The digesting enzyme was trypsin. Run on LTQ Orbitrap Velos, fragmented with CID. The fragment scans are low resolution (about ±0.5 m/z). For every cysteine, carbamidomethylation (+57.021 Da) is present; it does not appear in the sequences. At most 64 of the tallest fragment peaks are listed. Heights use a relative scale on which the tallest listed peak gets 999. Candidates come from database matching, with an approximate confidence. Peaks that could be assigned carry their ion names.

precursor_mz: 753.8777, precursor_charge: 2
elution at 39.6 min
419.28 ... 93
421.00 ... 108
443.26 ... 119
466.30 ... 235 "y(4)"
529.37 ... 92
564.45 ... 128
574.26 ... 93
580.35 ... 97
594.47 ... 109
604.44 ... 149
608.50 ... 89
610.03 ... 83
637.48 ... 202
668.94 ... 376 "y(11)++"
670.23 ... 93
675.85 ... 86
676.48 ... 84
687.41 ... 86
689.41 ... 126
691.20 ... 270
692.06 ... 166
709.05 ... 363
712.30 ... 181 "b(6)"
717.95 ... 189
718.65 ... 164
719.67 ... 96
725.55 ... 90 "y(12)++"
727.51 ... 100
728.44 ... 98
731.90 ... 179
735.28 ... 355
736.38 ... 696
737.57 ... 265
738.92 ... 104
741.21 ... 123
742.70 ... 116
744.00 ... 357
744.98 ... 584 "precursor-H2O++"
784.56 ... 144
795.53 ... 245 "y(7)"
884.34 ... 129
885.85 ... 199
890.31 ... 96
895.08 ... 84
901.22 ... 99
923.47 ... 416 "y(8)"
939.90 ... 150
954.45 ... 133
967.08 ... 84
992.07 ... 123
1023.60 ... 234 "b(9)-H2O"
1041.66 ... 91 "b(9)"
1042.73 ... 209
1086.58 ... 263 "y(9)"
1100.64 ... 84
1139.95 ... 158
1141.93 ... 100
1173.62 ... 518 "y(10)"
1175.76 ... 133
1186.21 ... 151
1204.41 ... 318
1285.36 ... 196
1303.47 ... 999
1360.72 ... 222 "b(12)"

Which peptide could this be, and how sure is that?
#1 GLYSYQDTLYVGK	near certain, 99%